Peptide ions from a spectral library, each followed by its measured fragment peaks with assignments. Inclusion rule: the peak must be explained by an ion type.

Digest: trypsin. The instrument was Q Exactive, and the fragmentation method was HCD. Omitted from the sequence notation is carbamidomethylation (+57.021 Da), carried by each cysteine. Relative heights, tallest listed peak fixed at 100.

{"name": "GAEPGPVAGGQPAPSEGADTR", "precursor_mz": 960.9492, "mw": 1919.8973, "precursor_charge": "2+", "peak_mz": [1566.738,1509.730,1313.611,1242.574,1185.541,1128.533,1089.524,1000.471,921.443,832.403,823.897,823.408,793.383,783.879,755.371,736.371,679.343,608.307,590.301,519.256,479.259,462.234,422.239,412.182,391.190,351.202,276.167,258.110,175.120,129.067,102.056,101.072], "rel": [3.2,4.7,22.0,27.7,5.9,1.7,3.6,45.3,9.9,100.0,3.6,1.3,1.4,1.2,8.7,1.3,7.1,5.0,1.8,5.8,3.6,3.8,7.3,1.3,1.4,9.6,19.2,1.5,3.7,3.5,1.7,1.6], "ann": ["y17+","y16+","y14+","y13+","y12+","y11+","b13+","y10+","b11+","y18++","y18-NH3++","y18-H2O++","b10+","y17++","y16++","b9+","b8+","b7+","b7-H2O+","y5+","internal PGPVAG","y4+","internal PGPVA","b5+","y3+","internal PGPV","y2+","b3+","y1+","b2+","imm. E","a2+"]}
Estimated confidence: very likely, 90%

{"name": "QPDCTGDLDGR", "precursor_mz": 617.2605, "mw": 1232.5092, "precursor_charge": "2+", "peak_mz": [1008.406,984.373,893.375,733.349,632.301,608.258,575.284,460.254,358.173,347.166,341.147,324.120,232.141,226.119,209.092,208.108,175.119], "rel": [14.9,16.6,9.2,30.6,44.0,100.0,8.5,16.2,12.3,9.1,7.3,10.2,47.9,9.3,17.7,9.7,31.7], "ann": ["y9+","b9-H2O+","y8+","y7+","y6+","parent-H2O++","y5+","y4+","y7-H2O++","y3+","b3+","b3-NH3+","y2+","b2+","b2-NH3+","b2-H2O+","y1+"]}
Estimated confidence: near certain, 99%